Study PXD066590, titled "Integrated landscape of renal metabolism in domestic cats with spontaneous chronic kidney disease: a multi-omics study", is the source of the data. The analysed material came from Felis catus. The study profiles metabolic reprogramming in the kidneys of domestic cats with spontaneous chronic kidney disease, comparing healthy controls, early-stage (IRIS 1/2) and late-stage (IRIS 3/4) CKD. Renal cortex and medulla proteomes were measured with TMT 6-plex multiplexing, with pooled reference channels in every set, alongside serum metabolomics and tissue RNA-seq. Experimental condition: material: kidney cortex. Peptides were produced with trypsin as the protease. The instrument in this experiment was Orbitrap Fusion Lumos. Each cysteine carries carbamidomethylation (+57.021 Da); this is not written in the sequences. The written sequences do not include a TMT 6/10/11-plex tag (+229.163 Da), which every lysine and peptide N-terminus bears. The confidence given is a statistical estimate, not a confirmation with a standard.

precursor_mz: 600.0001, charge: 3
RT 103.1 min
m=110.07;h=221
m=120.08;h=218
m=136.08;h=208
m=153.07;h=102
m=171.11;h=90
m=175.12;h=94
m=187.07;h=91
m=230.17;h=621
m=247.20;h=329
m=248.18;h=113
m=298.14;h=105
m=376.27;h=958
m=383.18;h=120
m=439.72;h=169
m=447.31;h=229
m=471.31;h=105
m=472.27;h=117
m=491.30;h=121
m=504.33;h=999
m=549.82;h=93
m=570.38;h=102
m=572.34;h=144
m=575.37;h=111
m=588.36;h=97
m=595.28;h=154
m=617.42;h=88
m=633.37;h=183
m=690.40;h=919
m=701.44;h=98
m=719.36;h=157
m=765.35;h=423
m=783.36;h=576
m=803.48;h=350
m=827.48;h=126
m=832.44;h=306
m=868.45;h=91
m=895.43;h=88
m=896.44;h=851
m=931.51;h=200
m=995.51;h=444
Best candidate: MSM[Oxidation]STLVLGEGAK - 0.50; else M[Oxidation]SMSTLVLGEGAK - 0.45
Organism: Felis catus; Neutral mass: 1796.978 Da
Annotated peaks for the first candidate:
504.33  y3
376.27  y1
690.40  y5
896.44  b6
230.17  tag ion
783.36  b5
995.51  b7
765.35  b5-H2O
803.48  y6
832.44  b6-CH4SO
447.31  y2
931.51  b7-CH4SO
633.37  y4
719.36  b5-CH4SO
595.28  b3
187.07  int. GE
868.45  a6
171.11  int. LG